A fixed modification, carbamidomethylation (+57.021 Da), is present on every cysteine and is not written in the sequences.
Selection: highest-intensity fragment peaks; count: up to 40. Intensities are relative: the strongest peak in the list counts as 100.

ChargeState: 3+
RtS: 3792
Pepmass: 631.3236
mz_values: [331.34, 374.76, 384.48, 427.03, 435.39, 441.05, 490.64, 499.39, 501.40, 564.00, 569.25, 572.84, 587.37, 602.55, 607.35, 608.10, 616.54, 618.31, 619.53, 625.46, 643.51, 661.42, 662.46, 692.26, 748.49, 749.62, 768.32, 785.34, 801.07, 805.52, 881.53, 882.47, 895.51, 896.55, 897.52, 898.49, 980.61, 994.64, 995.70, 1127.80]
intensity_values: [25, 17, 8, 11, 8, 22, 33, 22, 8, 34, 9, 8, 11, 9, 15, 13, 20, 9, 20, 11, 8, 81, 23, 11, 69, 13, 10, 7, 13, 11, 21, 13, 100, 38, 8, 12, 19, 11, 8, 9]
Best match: QYPHMQIVFSPEFLR
Assignment confidence: 99%
Chemical formula: C89H130N22O22S
Precursor error: +2.1 ppm
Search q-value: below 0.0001
Order taken from the database: Q1-Y2, P3-M5, P11-E12, F13-R15
Peaks accounted for: 331.34 -> y5++ | 374.76 -> y6++ | 435.39 -> y3 | 499.39 -> b8++ | 564.00 -> b9-H2O++ | 572.84 -> b9++ | 607.35 -> b10-H2O++ | 616.54 -> b10++ | 618.31 -> y10++ | 625.46 -> parent-H2O+++ | 643.51 -> y5-H2O | 661.42 -> y5 | 662.46 -> y5 isotope | 748.49 -> y6 | 749.62 -> y6 isotope | 768.32 -> b6-NH3 | 785.34 -> b6 | 801.07 -> y13++ | 895.51 -> y7 | 896.55 -> y7 isotope | 898.49 -> b7 | 994.64 -> y8 | 995.70 -> y8 isotope

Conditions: Species of origin: Cutibacterium granulosum DSM 20700. The protease here was trypsin. MS instrument: Orbitrap Fusion Lumos | fragmentation: CID. Expect fragment mass errors of up to 0.5 m/z.